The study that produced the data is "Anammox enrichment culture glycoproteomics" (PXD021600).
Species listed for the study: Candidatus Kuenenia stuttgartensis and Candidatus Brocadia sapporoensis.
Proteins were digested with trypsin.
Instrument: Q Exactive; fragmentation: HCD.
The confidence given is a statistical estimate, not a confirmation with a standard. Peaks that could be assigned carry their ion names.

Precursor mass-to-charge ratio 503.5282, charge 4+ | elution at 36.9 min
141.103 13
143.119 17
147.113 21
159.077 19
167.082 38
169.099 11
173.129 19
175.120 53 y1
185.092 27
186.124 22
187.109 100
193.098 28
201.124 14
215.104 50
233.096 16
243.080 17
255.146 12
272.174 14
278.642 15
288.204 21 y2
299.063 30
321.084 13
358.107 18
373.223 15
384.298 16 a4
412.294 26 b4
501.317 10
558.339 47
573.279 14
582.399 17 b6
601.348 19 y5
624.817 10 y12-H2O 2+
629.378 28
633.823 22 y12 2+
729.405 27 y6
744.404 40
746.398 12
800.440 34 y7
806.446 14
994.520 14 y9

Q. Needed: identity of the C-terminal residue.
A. That is arginine (R).

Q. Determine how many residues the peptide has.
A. 19 residues.

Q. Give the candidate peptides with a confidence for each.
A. KIAVIGYGSQGHAQAQNLR
ID confidence: 99%

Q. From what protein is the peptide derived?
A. Ketol-acid reductoisomerase (NADP(+)) (ilvC, Q1PW68, Kuenenia stuttgartiensis), residues 19 to 37; it is shared, with other genes numbering 1.

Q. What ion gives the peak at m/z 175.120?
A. The ion y1 accounts for m/z 175.120: the last residue (R), charge 1+.